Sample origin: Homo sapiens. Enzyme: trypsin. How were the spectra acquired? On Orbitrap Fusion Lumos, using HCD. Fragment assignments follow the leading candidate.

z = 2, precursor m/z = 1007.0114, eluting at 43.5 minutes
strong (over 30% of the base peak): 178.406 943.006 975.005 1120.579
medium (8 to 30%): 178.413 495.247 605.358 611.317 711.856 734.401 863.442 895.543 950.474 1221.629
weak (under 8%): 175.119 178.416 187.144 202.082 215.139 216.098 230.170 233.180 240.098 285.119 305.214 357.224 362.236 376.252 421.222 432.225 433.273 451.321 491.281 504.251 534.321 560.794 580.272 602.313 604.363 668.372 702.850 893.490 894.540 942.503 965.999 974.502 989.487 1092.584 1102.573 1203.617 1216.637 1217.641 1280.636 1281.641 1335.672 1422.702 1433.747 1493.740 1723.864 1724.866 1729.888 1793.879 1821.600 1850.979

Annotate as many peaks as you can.
b8 = 1120.579 | b5 = 863.442 | b9 = 1221.629 | b6 = 950.474 | b4 = 734.401 | b3 = 605.358 | b1 = 433.273 | b10 = 1335.672 | cleaved tag = 305.214 | b2 = 534.321 | a8 = 1092.584 | b9-18 = 1203.617 | b8-18 = 1102.573 | b7-18 = 989.487 | b11 = 1422.702 | b12 = 1493.740

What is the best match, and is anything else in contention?
(+304.21)-QTAEESGITNSASSTLL - 90%

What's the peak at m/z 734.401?
The ion observed at m/z 734.401 is b4. It represents the first 4 residues (QTAE), charge 1+.

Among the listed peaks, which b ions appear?
b1, b2, b3, b4, b5, b6, b8, b9, b10, b11 and b12.

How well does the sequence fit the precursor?
Calculation gives m/z 1007.0190, hence an error of -7.5 ppm.